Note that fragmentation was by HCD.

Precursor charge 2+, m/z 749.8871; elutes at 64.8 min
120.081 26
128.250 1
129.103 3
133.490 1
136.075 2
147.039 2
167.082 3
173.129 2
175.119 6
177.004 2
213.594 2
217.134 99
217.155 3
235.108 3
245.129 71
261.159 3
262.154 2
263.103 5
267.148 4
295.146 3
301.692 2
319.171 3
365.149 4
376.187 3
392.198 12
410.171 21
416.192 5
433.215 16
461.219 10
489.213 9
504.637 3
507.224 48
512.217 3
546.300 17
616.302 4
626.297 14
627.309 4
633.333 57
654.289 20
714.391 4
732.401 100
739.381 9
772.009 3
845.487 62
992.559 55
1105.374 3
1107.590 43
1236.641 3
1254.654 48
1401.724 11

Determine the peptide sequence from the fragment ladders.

With a charge of 2+, the precursor at m/z 749.8871 amounts to 1497.760 Da as a neutral molecule.

The y ladder begins at 19.018 (water plus a proton) and is read from the C-terminus:
y1 175.119: +156.101 = R
y2 262.154: +87.035 = S
y3 319.171: +57.017 = G
y4 433.215: +114.044 = N
y5 546.300: +113.085 = L/I
y6 633.333: +87.033 = S
y7 732.401: +99.068 = V
y8 845.487: +113.086 = L/I
y9 992.559: +147.072 = F
y10 1107.590: +115.031 = D
y11 1254.654: +147.064 = F
y12 1401.724: +147.070 = F
Step from the last y ion to MH+: 97.04 = P

b ladder, read from the N-terminal end, beginning with a proton (1.007):
b2 245.129: +244.122 = a gap consistent with F + P, or L/I + M
b3 392.198: +147.069 = F
b4 507.224: +115.026 = D
b5 654.289: +147.065 = F

Peptide matched to the spectrum: PFFDFIVSINGSR, computed mass 1497.762 Da. The steps do not tell L from I, so the letters chosen there are not shown by the ladders.

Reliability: almost certain
Fragment assignments: 732.401: y7; 217.134: a2; 245.129: b2; 845.487: y8; 633.333: y6; 992.559: y9; 1254.654: y11; 507.224: b4; 1107.590: y10; 120.081: immonium F; 410.171: int(FFD); 654.289: b5; 546.300: y5; 433.215: y4; 626.297: a5; 392.198: b3; 1401.724: y12; 489.213: b4-H2O; 175.119: y1; 263.103: int(FD); 416.192: y4-NH3; 267.148: int(FF-CO); 714.391: y7-H2O; 616.302: y6-NH3; 261.159: int(FI); 376.187: int(DFI); 319.171: y3; 295.146: int(FF); 1236.641: y11-H2O; 235.108: int(FD-CO); 262.154: y2